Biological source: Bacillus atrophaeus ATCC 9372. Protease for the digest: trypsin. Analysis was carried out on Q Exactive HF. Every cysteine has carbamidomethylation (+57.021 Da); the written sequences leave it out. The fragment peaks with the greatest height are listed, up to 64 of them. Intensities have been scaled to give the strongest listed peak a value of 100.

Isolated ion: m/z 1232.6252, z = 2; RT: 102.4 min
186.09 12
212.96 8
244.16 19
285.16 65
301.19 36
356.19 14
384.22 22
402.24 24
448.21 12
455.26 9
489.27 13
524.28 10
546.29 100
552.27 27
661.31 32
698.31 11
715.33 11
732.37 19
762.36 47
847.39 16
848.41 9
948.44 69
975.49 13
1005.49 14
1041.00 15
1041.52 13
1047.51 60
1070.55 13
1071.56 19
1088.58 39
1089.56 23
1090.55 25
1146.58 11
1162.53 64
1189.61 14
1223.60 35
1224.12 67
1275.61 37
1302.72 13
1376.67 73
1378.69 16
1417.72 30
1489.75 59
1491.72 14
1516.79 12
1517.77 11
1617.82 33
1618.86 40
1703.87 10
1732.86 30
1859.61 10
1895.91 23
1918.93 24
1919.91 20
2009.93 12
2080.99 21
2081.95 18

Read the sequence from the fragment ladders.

Precursor: m/z 1232.6252; charge: 2+; neutral mass: 2463.236 Da.

y series, read from the C-terminus, beginning at water plus a proton (19.018):
y2 244.16: +225.14 = a mass that would fit K + P
y3 301.19: +57.03 = G
y4 402.24: +101.05 = T
y5 489.27: +87.03 = S
y6 546.29: +57.02 = G
y7 661.31: +115.02 = D
y8 762.36: +101.05 = T
y9 948.44: +186.08 = W
y10 1047.51: +99.07 = V
y11 1162.53: +115.02 = D
y12 1275.61: +113.08 = L/I
y13 1376.67: +101.06 = T
y14 1489.75: +113.08 = L/I
y16 1732.86: +243.11 = a mass that would fit D + K, or G + W
y17 1895.91: +163.05 = Y
y19 2080.99: +185.08 = a mass that would fit A + N, or G + Q
What remains between the final y ion and the whole peptide (MH+)? 383.25 = a gap, not read here

b ladder as read from the N-terminus, with a proton (1.007) as the base:
b? 285.16: +284.15 = a mass that would fit Q + R
b? 384.22: +99.06 = V
b? 455.26: +71.04 = A
b? 732.37: +277.11 = a mass that would fit N + Y
b? 847.39: +115.02 = D
b? 975.49: +128.10 = K
b? 1088.58: +113.09 = L/I
b? 1189.61: +101.03 = T
b? 1417.72: +228.11 = a mass that would fit D + L/I, or E + V, or M + P
b? 1516.79: +99.07 = V
b? 1918.93: +402.14 = a gap, not read here

From b 455.26, y 1895.91 and the neutral mass: 114.08 = N

Result: [284.15 Da]VANYDKLTLDVWTDGSTG[225.14 Da], incomplete where a mass is shown. L = Leu or Ile.

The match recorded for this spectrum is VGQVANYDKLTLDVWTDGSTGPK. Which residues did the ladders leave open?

VGQ accounts for the 284.15 gap (calc. 284.148).
PK accounts for the 225.14 gap (calc. 225.148).
Its calculated mass is 2463.228 Da, and the precursor gives 2463.236.

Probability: 99%
Labelled peaks: 186.09 [GQ internal], 244.16 [y2], 285.16 [b3], 301.19 [y3], 384.22 [b4], 402.24 [y4], 455.26 [b5], 489.27 [y5], 546.29 [y6], 552.27 [b6-NH3], 661.31 [y7], 715.33 [b7-NH3], 732.37 [b7], 762.36 [y8], 847.39 [b8], 948.44 [y9], 975.49 [b9], 1005.49 [y18 2+], 1041.00 [y19 2+], 1047.51 [y10], 1070.55 [b10-H2O], 1071.56 [b10-NH3], 1088.58 [b10], 1090.55 [y20 2+], 1162.53 [y11], 1189.61 [b11], 1223.60 [parent-H2O 2+], 1224.12 [parent-NH3 2+], 1275.61 [y12], 1302.72 [b12], 1376.67 [y13], 1417.72 [b13], 1489.75 [y14], 1516.79 [b14], 1617.82 [y15], 1732.86 [y16], 1895.91 [y17], 1918.93 [b17], 2080.99 [y19]